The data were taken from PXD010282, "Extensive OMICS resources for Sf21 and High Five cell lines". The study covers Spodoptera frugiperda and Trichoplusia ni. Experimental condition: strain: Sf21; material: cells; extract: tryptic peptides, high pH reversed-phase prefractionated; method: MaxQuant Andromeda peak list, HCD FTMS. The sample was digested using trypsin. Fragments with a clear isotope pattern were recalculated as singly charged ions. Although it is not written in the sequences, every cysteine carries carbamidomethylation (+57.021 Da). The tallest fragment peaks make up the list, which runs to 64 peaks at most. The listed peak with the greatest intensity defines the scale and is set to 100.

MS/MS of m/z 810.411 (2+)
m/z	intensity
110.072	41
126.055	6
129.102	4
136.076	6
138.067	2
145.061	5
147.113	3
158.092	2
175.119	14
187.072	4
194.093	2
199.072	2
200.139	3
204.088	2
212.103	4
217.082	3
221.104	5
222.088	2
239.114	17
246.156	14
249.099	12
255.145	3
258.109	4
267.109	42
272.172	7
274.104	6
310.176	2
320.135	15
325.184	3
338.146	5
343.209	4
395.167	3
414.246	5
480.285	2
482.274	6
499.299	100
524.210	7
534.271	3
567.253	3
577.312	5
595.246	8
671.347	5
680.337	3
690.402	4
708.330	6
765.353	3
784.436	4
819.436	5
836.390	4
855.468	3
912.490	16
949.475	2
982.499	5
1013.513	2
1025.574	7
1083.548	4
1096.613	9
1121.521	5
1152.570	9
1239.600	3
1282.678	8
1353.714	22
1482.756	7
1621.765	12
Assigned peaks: 175.119 (y1), 499.299 (y4), 671.347 (y6), 784.436 (y7), 855.468 (y8), 912.490 (y9), 1025.574 (y10), 1096.613 (y11), 1282.678 (y13), 1353.714 (y14), 1482.756 (y15), 267.109 (b2), 338.146 (b3), 395.167 (b4), 524.210 (b5), 595.246 (b6), 708.330 (b7), 765.353 (b8), 836.390 (b9), 949.475 (b10), 1121.521 (b12), 158.092 (y1-17), 482.274 (y4-17), 249.099 (b2-18), 320.135 (b3-18), 239.114 (a2), 567.253 (a6), 680.337 (a7), 187.072 (int(GE)), 212.103 (int(PN)), 258.109 (int(EAG)), 110.072 (imm H)
Peptide call: HEAGEALGAIGDPNLR [0.99]
Elemental formula: C68H110N22O24; Calculated monoisotopic mass: 1618.8063 Da; Share of listed intensity explained: 73%; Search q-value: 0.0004; Measured neutral mass: 1618.807 Da